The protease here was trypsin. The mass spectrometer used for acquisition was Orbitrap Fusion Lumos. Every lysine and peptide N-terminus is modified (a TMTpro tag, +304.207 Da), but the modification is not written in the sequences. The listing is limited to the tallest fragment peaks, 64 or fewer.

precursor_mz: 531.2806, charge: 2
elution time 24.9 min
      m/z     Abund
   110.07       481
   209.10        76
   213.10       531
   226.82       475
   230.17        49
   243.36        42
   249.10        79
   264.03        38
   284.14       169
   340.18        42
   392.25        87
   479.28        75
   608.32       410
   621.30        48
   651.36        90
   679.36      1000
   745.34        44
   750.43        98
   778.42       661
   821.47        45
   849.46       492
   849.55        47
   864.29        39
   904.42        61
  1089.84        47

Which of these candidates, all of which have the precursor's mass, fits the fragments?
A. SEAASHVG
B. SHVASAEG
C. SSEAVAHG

SSEAVAHG, listed as C.

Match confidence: almost certain
Annotated peaks:
| m/z | ion |
|---|---|
| 213.10 | y2 |
| 284.14 | y3 |
| 392.25 | b1 |
| 479.28 | b2 |
| 608.32 | b3 |
| 679.36 | b4 |
| 778.42 | b5 |
| 849.46 | b6 |
| 651.36 | a4 |
| 750.43 | a5 |
| 821.47 | a6 |
| 209.10 | int(AH) |
| 110.07 | imm(H) |